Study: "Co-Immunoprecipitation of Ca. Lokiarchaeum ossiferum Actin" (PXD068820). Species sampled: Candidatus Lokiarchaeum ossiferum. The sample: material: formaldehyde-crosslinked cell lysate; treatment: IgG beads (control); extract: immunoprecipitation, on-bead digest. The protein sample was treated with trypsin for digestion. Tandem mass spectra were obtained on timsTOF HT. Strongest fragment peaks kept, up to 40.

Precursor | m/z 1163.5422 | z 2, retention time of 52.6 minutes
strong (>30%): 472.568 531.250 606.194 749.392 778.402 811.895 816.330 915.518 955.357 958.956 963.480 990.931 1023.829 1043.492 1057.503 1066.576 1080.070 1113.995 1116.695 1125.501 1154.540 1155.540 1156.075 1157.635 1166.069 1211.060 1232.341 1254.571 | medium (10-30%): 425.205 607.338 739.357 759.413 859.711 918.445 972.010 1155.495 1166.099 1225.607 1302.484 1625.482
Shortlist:
  VPTTVSLNTIMVDGTGMC(cam)GGC(cam)R - 60%
What each peak is: 955.357 = y(9); 1113.995 = y(21)²⁺; 1157.635 = b(11); 1154.540 = prec-H2O²⁺